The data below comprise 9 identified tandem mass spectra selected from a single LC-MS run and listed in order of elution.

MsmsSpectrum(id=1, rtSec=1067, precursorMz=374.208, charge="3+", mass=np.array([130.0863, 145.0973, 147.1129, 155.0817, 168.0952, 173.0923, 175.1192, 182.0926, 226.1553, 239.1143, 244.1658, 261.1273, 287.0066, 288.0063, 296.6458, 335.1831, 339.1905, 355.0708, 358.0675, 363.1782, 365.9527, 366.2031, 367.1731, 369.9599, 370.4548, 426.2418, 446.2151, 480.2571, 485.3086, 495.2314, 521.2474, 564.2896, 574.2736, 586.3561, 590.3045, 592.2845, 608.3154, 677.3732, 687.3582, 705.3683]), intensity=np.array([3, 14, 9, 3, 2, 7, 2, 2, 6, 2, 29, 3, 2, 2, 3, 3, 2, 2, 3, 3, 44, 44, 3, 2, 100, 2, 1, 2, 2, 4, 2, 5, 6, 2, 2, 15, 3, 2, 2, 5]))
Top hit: ATPGAHTGAIPK [very high, 99%]
Assigned peaks: 244.1658 (y2) | 145.0973 (a2) | 147.1129 (y1) | 173.0923 (b2) | 226.1553 (y2-H2O) | 130.0863 (y1-NH3) | 363.1782 (internal PGAH) | 155.0817 (b2-H2O) | 367.1731 (internal GAHT) | 521.2474 (internal PGAHTG) | 485.3086 (y5) | 586.3561 (y6) | 426.2418 (y9++)

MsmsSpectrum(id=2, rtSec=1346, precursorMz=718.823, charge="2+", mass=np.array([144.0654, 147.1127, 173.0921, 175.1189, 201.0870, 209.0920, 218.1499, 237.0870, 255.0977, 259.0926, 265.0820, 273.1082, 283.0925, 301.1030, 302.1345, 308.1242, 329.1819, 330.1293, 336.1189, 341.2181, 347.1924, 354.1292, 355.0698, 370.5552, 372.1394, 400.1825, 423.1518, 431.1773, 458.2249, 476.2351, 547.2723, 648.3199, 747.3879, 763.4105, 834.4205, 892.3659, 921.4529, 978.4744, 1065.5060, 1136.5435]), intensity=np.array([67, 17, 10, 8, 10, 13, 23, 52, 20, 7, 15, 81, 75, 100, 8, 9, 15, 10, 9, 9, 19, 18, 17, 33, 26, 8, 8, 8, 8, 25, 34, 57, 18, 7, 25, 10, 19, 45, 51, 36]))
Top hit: [Acetyl]-EEASGSSVTAEEAK [very high, 99%]
Assigned peaks: 301.1030 (b2) | 273.1082 (a2) | 283.0925 (b2-H2O) | 144.0654 (a1) | 648.3199 (y6) | 1065.5060 (y11) | 978.4744 (y10) | 1136.5435 (y12) | 547.2723 (y5) | 372.1394 (b3) | 476.2351 (y4) | 834.4205 (y8) | 218.1499 (y2) | 921.4529 (y9) | 347.1924 (y3) | 747.3879 (y7) | 354.1292 (b3-H2O) | 147.1127 (y1) | 329.1819 (y3-H2O) | 173.0921 (internal TA) | 330.1293 (internal AEE) | 201.0870 (internal EA) | 458.2249 (y4-H2O) | 431.1773 (internal TAEE) | 302.1345 (internal TAE) | 259.0926 (internal EE)

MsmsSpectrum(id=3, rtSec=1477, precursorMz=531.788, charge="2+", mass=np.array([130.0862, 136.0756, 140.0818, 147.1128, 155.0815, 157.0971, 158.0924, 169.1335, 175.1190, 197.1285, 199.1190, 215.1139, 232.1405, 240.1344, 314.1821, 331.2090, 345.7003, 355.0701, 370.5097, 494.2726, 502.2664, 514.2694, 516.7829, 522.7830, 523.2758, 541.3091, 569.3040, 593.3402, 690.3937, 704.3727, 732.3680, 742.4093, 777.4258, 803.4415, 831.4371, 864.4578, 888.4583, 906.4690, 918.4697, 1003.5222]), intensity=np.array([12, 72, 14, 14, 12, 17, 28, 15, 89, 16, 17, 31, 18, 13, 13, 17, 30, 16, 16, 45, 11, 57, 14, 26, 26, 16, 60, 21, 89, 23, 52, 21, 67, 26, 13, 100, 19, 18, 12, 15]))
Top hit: [Acetyl]-RSSPVYVGR [very high, 99%]
Assigned peaks: 864.4578 (y8) | 175.1190 (y1) | 690.3937 (y6) | 136.0756 (Imm-Y) | 777.4258 (y7) | 569.3040 (b5) | 732.3680 (b6) | 494.2726 (y4) | 215.1139 (y2-NH3) | 345.7003 (y6++) | 158.0924 (y1-NH3) | 803.4415 (a7) | 523.2758 (parent-NH3++) | 522.7830 (parent-H2O++) | 704.3727 (a6) | 593.3402 (y5) | 888.4583 (b8) | 232.1405 (y2) | 157.0971 (internal VG) | 199.1190 (b1) | 331.2090 (y3) | 197.1285 (internal PV) | 541.3091 (a5) | 169.1335 (internal PV-CO) | 831.4371 (b7) | 314.1821 (y3-NH3)

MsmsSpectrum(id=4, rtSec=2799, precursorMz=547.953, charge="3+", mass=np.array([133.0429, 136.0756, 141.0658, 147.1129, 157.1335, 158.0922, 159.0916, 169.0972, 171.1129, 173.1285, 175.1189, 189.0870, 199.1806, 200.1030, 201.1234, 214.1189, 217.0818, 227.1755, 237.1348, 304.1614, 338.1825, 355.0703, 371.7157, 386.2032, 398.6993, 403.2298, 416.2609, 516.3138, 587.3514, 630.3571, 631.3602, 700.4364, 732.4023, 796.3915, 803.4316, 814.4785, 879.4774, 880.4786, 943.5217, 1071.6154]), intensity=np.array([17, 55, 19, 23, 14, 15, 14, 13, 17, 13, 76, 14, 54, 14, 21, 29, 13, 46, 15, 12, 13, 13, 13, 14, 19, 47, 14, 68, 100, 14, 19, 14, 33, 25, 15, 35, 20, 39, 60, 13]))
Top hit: [Acetyl]-ANDDLKENIAIVER [very high, 99%]
Assigned peaks: 587.3514 (y5) | 175.1189 (y1) | 516.3138 (y4) | 943.5217 (y8) | 403.2298 (y3) | 814.4785 (y7) | 158.0922 (y1-NH3) | 200.1030 (a2) | 700.4364 (y6) | 386.2032 (y3-NH3) | 1071.6154 (y9) | 304.1614 (y2)

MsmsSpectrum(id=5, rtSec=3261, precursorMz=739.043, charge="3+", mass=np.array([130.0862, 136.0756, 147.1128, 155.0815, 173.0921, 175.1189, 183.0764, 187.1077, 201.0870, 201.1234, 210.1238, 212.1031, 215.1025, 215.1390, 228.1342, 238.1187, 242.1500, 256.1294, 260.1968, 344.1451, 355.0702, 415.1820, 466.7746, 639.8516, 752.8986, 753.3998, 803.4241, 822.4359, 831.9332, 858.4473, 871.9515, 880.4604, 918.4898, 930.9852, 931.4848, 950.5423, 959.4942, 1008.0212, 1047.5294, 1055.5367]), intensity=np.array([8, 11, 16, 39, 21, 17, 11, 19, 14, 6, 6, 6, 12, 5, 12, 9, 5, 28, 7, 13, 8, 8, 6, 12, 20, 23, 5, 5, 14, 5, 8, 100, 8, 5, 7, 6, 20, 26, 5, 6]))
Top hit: [Acetyl]-ASPGTPGTPELRPTFSPAFSR [high, 90%]
Assigned peaks: 880.4604 (y16++) | 155.0815 (internal PG) | 256.1294 (internal PGT) | 1008.0212 (y19++) | 753.3998 (y13++ M+1) | 173.0921 (a2) | 752.8986 (y13++) | 959.4942 (y18++) | 175.1189 (y1) | 831.9332 (y15++) | 201.0870 (b2) | 639.8516 (y11++) | 183.0764 (b2-H2O) | 238.1187 (internal PGT-H2O) | 871.9515 (y16-NH3++) | 931.4848 (y17++ M+1) | 803.4241 (y14++) | 930.9852 (y17++)

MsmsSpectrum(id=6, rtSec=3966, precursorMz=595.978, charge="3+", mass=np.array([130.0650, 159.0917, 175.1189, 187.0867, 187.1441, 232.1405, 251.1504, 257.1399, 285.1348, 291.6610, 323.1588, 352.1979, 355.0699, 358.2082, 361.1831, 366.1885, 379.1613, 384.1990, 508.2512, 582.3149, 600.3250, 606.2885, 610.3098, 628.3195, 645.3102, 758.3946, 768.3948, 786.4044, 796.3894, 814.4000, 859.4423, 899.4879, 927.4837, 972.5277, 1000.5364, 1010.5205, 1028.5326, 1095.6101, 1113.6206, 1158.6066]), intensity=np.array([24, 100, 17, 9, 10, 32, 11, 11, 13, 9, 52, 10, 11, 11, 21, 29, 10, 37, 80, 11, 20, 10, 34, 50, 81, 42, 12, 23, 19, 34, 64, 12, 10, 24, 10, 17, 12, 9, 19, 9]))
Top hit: [Acetyl]-RGQPFWLTLHFEGR [very high, 99%]
Assigned peaks: 159.0917 (Imm-W) | 645.3102 (y5) | 508.2512 (y4) | 859.4423 (y7) | 323.1588 (y5++) | 628.3195 (b5) | 758.3946 (y6) | 384.1990 (b3) | 814.4000 (b6) | 610.3098 (b5-H2O) | 232.1405 (y2) | 366.1885 (b3-H2O) | 972.5277 (y8) | 786.4044 (a6) | 361.1831 (y3) | 600.3250 (a5) | 796.3894 (b6-H2O) | 1010.5205 (b8-H2O) | 175.1189 (y1) | 285.1348 (internal HF) | 1028.5326 (b8) | 899.4879 (a7) | 251.1504 (internal LH) | 257.1399 (internal HF-CO) | 927.4837 (b7) | 352.1979 (internal TLH) | 1000.5364 (a8) | 1158.6066 (y9)

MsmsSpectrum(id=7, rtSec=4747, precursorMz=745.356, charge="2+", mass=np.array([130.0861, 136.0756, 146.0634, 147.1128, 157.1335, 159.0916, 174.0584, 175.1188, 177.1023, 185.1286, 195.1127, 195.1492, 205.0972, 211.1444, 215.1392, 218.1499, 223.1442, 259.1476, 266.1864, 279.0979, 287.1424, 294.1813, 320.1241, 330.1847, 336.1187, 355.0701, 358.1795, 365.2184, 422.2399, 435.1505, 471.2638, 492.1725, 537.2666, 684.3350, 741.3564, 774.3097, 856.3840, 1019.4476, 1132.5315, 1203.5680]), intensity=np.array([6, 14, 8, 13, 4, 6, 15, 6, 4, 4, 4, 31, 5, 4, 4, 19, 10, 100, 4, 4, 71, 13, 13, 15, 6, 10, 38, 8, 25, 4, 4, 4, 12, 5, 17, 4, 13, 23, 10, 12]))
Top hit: [Acetyl]-MLAIYDGFDGFAK [very high, 99%]
Assigned peaks: 259.1476 (a2) | 287.1424 (b2) | 358.1795 (b3) | 422.2399 (y4) | 1019.4476 (y9) | 218.1499 (y2) | 741.3564 (y7) | 330.1847 (a3) | 174.0584 (b1) | 136.0756 (Imm-Y) | 147.1128 (y1) | 856.3840 (y8) | 320.1241 (internal DGF) | 537.2666 (y5) | 1203.5680 (y11) | 1132.5315 (y10) | 146.0634 (a1) | 365.2184 (y3) | 130.0861 (y1-NH3) | 336.1187 (internal YDG) | 205.0972 (internal GF) | 684.3350 (y6) | 177.1023 (internal GF-CO) | 471.2638 (b4) | 185.1286 (internal LA) | 435.1505 (internal DGFD) | 279.0979 (internal YD) | 157.1335 (internal LA-CO)

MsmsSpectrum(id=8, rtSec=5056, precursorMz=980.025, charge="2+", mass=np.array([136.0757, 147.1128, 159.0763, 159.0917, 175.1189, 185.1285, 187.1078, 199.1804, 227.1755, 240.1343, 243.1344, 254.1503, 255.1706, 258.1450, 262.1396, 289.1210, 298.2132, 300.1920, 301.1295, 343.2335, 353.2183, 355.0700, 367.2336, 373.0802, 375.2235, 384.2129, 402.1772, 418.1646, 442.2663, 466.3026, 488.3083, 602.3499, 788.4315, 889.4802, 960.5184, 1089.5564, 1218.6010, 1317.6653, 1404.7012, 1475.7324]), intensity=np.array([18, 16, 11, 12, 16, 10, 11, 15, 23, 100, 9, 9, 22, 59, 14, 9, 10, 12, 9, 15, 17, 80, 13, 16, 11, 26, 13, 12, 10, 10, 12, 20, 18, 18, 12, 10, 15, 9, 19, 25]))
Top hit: ASVLLASVEEATWNLLDK [very high, 99%]
Assigned peaks: 240.1343 (b3-H2O) | 258.1450 (b3) | 1475.7324 (y13) | 227.1755 (internal LL) | 602.3499 (y5) | 1404.7012 (y12) | 788.4315 (y6) | 889.4802 (y7) | 353.2183 (b4-H2O) | 147.1128 (y1) | 199.1804 (internal LL-CO) | 1218.6010 (y10) | 262.1396 (y2) | 402.1772 (internal TWN) | 300.1920 (internal SVL) | 159.0917 (Imm-W) | 960.5184 (y8) | 488.3083 (y4) | 375.2235 (y3) | 187.1078 (internal SV) | 159.0763 (b2) | 1089.5564 (y9) | 298.2132 (internal LLA) | 466.3026 (b5-H2O) | 185.1285 (internal LA) | 1317.6653 (y11) | 301.1295 (internal WN)

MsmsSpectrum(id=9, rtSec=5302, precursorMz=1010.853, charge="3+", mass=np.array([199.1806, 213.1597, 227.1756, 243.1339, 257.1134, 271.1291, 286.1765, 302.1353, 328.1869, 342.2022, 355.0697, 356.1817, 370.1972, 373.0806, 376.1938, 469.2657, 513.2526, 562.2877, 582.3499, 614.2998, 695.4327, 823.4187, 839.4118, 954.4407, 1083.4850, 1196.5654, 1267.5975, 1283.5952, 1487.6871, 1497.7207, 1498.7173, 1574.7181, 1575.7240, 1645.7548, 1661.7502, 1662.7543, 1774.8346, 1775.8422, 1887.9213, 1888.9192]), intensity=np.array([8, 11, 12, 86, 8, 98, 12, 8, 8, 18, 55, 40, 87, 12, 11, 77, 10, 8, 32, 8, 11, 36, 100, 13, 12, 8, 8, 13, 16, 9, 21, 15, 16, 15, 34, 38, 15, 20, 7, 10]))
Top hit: [Acetyl]-DLVVLLFETALLSSGFSLEDPQTHSNR [very high, 99%]
Assigned peaks: 839.4118 (y7) | 271.1291 (b2) | 370.1972 (b3) | 243.1339 (a2) | 469.2657 (b4) | 1662.7543 (y15 M+1) | 1661.7502 (y15) | 582.3499 (b5) | 1775.8422 (y16 M+1) | 342.2022 (a3) | 1575.7240 (y14 M+1) | 1487.6871 (y13) | 1574.7181 (y14) | 1774.8346 (y16) | 954.4407 (y8) | 1283.5952 (y11) | 227.1756 (internal LL) | 286.1765 (internal TAL) | 1083.4850 (y9) | 376.1938 (y3) | 213.1597 (internal LV) | 695.4327 (b6) | 513.2526 (y4) | 1888.9192 (y17 M+1) | 199.1806 (internal LL-CO) | 302.1353 (internal ETA) | 614.2998 (y5) | 1196.5654 (y10) | 1887.9213 (y17)

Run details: The origin of the sample is Homo sapiens. The sample: clinical group: histologically normal; time: fetal; material: heart; extract: SDS-PAGE gel protein fractionation; method: gel fractionation, LTQ Orbitrap Velos; fraction: 11. The digest was prepared with trypsin. Method used for fragmentation: HCD.